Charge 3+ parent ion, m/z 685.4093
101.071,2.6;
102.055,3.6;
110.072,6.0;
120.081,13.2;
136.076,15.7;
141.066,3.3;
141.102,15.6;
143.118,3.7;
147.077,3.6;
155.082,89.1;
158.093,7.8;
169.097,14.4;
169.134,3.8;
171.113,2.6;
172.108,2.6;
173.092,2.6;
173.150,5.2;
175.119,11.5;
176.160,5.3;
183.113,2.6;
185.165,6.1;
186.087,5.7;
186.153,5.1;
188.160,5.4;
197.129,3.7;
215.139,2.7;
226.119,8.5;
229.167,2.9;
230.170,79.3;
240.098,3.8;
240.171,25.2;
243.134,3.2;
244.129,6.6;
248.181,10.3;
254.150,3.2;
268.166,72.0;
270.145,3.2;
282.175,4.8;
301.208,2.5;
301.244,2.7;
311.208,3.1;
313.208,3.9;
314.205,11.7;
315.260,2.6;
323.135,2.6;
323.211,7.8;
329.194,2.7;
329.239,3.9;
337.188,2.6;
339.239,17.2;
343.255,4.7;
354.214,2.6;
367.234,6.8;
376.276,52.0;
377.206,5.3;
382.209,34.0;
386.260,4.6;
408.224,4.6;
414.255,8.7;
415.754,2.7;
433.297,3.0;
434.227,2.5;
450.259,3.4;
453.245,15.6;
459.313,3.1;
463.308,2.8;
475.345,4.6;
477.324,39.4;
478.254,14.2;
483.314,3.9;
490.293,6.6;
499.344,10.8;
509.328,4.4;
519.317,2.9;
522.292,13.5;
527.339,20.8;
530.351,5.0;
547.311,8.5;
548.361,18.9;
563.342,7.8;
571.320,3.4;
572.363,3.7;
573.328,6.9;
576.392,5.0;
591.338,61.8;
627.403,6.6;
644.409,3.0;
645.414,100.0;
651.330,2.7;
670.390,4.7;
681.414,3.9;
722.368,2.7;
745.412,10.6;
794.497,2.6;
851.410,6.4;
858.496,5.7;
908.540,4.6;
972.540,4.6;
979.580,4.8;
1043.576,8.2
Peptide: (tmt)-M(ox)TIPGLNAPGLVPATK(tmt), probability 99%
Mods: a TMT 6/10/11-plex tag on the N-terminus, oxidation on M1 and a TMT 6/10/11-plex tag on K16
Elemental formula: C87[13C]8H162N20[15N]2O25S
Mass error: +2.4 ppm
Bond coverage: 11 of 15
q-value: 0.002
Species: Emiliania huxleyi
Order not fixed by the main ion series: P4-G5, P9-V12
Ions assigned:
376.276 → y1 +K(tmt)
477.324 → y2 +T
548.361 → y3 +A
645.414 → y4 +P
323.211 → y4^2+
377.206 → b1 +(tmt)-M(ox)
478.254 → b2 +T
591.338 → b3 +I
745.412 → b5 +PG
858.496 → b6 +L
972.540 → b7 +N
1043.576 → b8 +A
459.313 → y2-18
530.351 → y3-18
627.403 → y4-18
314.205 → y4-18^2+
414.255 → b2-64
527.339 → b3-64
573.328 → b3-18
681.414 → b5-64
794.497 → b6-64
908.540 → b7-64
979.580 → b8-64
450.259 → a2
563.342 → a3
226.119 → int APG
268.166 → int IPG
270.145 → int PAT
367.234 → int PGLV
382.209 → int PGLN
453.245 → int PGLNA
230.170 → intact tag

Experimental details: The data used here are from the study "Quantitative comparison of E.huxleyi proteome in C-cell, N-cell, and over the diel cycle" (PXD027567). Source species: Emiliania huxleyi. The sample was digested using trypsin. Instrument: Q Exactive HF; fragmentation: HCD.